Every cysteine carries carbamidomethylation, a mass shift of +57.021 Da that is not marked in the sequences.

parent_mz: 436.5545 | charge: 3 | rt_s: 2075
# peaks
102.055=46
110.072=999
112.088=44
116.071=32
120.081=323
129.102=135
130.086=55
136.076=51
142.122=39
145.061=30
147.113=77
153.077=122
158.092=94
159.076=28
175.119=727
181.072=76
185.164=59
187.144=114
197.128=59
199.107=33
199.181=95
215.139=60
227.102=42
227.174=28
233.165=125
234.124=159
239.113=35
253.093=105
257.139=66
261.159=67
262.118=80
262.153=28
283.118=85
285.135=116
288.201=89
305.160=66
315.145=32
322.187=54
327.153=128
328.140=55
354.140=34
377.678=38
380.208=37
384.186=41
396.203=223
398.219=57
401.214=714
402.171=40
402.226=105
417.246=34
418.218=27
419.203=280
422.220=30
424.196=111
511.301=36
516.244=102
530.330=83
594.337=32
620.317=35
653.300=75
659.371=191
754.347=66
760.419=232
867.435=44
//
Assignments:
175.119  y1
401.214  y3
516.244  y4
653.300  y5
327.153  y5(2+)
754.347  y6
377.678  y6(2+)
867.435  y7
181.072  b1
328.140  b2
158.092  y1-NH3
384.186  y3-NH3
153.077  a1
187.144  internal-LT-CO
197.128  internal-LT-H2O
199.107  internal-PE-CO
199.181  internal-IL-CO
215.139  internal-LT
227.102  internal-PE
227.174  internal-IL
233.165  internal-FI-CO
239.113  internal-TH
253.093  internal-HD
261.159  internal-FI
354.140  internal-THD
102.055  imm. E
110.072  imm. H
112.088  imm. R-NH3
120.081  imm. F
Ranking:
1. [Carbamyl]-HFILTHDPER	very high, 99%
Formula: C58H86N18O17
Calculated mass: 1306.6418 Da
Precursor mass error: -0.1 ppm
Explained intensity: 61%
Order not fixed by the main ion series: P8-E9

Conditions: Origin (species): Homo sapiens. Sample conditions: material: liver tissue; method: LC-MS/MS, Q Exactive HF. Proteins were cut into peptides with trypsin. Ion dissociation was performed by HCD.